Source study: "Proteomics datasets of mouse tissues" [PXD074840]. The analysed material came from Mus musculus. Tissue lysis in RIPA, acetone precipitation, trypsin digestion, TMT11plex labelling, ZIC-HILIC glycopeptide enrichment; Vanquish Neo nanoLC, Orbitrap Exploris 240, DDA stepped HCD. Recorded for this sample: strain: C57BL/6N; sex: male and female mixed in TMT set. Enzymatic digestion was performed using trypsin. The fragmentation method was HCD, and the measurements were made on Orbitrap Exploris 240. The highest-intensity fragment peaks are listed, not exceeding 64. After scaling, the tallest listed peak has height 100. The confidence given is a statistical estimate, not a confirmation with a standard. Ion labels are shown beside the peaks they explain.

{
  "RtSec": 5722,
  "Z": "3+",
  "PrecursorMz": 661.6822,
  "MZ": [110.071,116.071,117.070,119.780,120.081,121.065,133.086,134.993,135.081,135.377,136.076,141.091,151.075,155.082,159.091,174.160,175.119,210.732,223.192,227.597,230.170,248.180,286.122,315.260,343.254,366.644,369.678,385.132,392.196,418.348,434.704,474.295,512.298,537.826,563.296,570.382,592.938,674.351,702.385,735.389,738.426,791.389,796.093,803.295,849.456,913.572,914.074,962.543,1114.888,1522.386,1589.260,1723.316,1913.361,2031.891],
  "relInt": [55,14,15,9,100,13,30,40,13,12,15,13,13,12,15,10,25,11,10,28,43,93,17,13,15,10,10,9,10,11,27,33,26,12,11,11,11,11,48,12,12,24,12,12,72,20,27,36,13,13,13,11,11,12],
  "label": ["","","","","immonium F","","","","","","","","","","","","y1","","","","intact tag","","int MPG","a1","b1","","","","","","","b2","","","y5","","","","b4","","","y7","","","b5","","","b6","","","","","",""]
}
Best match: [+229.1629]-LMPMFLMVMPGMISR (0.99)
Formula: C86[13C]4H152N19[15N]O19S5; Precursor error: -0.2 ppm; Protein match: Sodium/glucose cotransporter 2 (Slc5a2, Q923I7); Organism: Mus musculus; Neutral mass: 1982.025 Da